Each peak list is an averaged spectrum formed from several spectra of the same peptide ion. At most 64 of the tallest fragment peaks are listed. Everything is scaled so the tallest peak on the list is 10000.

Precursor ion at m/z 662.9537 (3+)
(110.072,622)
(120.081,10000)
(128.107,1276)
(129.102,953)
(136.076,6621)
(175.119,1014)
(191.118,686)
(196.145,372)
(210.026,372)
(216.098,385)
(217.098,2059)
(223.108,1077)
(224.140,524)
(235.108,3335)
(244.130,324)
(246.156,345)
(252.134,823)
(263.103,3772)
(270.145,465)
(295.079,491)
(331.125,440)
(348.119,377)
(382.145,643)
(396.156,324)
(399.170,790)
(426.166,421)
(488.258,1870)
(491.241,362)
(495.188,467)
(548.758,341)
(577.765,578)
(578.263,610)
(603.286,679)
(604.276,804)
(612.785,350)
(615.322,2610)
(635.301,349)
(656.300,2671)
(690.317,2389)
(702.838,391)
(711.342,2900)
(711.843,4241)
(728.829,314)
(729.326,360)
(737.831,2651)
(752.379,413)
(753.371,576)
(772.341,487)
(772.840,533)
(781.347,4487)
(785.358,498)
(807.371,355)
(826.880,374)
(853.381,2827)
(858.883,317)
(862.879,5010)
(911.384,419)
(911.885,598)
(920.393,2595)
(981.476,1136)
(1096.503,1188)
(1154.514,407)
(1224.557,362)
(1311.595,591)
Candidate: FDYSYSQDKYSDNQAR, 99%
Elemental formula: C86H119N23O32; Calculated monoisotopic mass: 1985.8391 Da; Backbone bonds with an ion: 14 of 15; Order not shown by the fragments: N13-Q14
Peak identities: 120.081 Imm-F | 136.076 Imm-Y | 862.879 y14^2 | 781.347 y13^2 | 263.103 b2 | 235.108 a2 | 853.381 y7 | 656.300 y11^2 | 737.831 y12^2 | 920.393 y15^2 | 690.317 y6 | 488.258 y4 | 1096.503 y9 | 981.476 y8 | 175.119 y1 | 604.276 y10-NH3^2 | 603.286 y5 | 911.885 y15-NH3^2 | 1311.595 y11 | 772.840 y13-NH3^2 | 772.341 y13-H2O^2 | 495.188 b4-H2O | 331.125 internal SQD | 426.166 b3 | 911.384 y15-H2O^2 | 216.098 internal SQ | 491.241 y8^2 | 1224.557 y10 | 729.326 y12-H2O^2 13C | 612.785 y10^2 | 246.156 y2 | 548.758 y9^2 | 244.130 internal DK | 728.829 y12-H2O^2

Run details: The sample is from Escherichia coli. The experiment used HCD for fragmentation.